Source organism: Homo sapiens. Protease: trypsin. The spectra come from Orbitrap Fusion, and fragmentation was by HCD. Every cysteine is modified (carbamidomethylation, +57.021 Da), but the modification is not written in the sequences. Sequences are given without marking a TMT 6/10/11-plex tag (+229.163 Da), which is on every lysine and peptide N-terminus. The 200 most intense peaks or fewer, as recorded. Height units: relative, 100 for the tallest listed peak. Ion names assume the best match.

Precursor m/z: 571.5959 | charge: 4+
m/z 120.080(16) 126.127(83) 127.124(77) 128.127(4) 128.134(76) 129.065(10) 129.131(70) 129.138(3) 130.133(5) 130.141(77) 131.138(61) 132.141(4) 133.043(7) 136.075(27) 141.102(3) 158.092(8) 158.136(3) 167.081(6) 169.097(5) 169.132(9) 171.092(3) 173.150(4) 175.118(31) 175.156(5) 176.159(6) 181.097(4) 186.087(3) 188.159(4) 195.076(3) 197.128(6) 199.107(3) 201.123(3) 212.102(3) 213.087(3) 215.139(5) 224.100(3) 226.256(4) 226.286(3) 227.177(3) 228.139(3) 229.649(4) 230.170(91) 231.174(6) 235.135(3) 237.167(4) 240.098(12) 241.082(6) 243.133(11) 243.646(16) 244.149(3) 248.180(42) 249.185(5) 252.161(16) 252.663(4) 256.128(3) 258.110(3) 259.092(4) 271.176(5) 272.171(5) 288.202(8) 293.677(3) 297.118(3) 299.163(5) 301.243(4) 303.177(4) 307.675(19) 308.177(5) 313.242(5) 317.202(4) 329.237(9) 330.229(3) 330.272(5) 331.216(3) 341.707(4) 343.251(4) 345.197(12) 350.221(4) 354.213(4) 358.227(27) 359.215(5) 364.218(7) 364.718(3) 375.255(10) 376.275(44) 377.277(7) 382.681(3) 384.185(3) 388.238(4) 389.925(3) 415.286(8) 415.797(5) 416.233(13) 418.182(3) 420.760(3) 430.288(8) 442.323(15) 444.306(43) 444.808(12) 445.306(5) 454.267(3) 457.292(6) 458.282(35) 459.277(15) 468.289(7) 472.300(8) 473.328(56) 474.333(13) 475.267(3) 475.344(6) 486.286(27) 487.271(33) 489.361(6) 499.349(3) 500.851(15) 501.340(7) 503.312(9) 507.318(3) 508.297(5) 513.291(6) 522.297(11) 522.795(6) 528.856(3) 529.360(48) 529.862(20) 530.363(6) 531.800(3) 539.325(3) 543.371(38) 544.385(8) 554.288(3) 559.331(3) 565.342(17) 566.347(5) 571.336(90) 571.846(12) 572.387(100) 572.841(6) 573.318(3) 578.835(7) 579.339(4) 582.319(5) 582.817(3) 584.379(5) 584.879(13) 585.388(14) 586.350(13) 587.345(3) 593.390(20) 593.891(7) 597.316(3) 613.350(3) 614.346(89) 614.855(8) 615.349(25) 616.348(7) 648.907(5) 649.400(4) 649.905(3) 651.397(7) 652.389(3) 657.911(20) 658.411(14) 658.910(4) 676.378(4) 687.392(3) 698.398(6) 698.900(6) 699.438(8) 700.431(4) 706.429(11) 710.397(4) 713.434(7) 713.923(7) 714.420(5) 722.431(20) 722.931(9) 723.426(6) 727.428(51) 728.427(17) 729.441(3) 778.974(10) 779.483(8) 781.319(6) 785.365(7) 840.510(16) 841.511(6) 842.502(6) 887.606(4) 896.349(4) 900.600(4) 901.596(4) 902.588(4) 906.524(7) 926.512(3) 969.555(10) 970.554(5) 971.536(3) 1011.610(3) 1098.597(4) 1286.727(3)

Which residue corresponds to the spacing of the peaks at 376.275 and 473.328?
The gap amounts to 97.053; the matching residue is proline (P) at residue mass 97.053.

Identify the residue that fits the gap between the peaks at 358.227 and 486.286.
Peak-to-peak difference 128.059; matches glutamine (Q), residue mass 128.059.

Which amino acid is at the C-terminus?
The residue is lysine (K).

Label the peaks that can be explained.
376.275 [y1 +K], 473.328 [y2 +P], 237.167 [y2++], 415.797 [y3++ +K], 887.606 [y4 +G], 444.306 [y4++], 500.851 [y5++ +L], 529.360 [y6++ +G], 593.390 [y7++ +Q], 657.911 [y8++ +E], 722.431 [y9++ +E], 778.974 [y10++ +L], 358.227 [b1 +Q], 486.286 [b2 +Q], 614.346 [b3 +Q], 727.428 [b4 +I], 840.510 [b5 +L], 969.555 [b6 +E], 1098.597 [b7 +E], 584.879 [y7-NH3++], 648.907 [y8-H2O++], 649.400 [y8-NH3++], 713.923 [y9-NH3++], 597.316 [b3-NH3], 710.397 [b4-NH3], 586.350 [a3], 699.438 [a4], 158.092 [internal-QG-CO], 186.087 [internal-QG], 215.139 [internal-LE-CO], 227.177 [internal-IL], 240.098 [internal-EQ-H2O], 241.082 [internal-EE-H2O], 243.133 [internal-LE], 258.110 [internal-EQ], 259.092 [internal-EE], 415.286 [internal-GK], 585.388 [internal-GLGK], 230.170 [cleaved tag], 126.127 [tag reporter], 127.124 [tag reporter], 128.127 [tag reporter], 128.134 [tag reporter], 129.131 [tag reporter], 129.138 [tag reporter], 130.133 [tag reporter], 130.141 [tag reporter], 131.138 [tag reporter], 132.141 [tag reporter isotope], 231.174 [cleaved tag isotope], 377.277 [y1 isotope], 444.808 [y4++ isotope], 445.306 [y4++ 2nd isotope], 474.333 [y2 isotope], 529.862 [y6++ isotope], 530.363 [y6++ 2nd isotope], 593.891 [y7++ isotope], 615.349 [b3 isotope], 616.348 [b3 2nd isotope], 649.905 [y8-NH3++ isotope], 658.411 [y8++ isotope], 658.910 [y8++ 2nd isotope], 714.420 [y9-NH3++ isotope], 722.931 [y9++ isotope], 723.426 [y9++ 2nd isotope], 728.427 [b4 isotope], 841.511 [b5 isotope], 970.554 [b6 isotope]

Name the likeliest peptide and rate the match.
QQQILEEQGLGKPK [99%]

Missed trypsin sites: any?
No site was missed.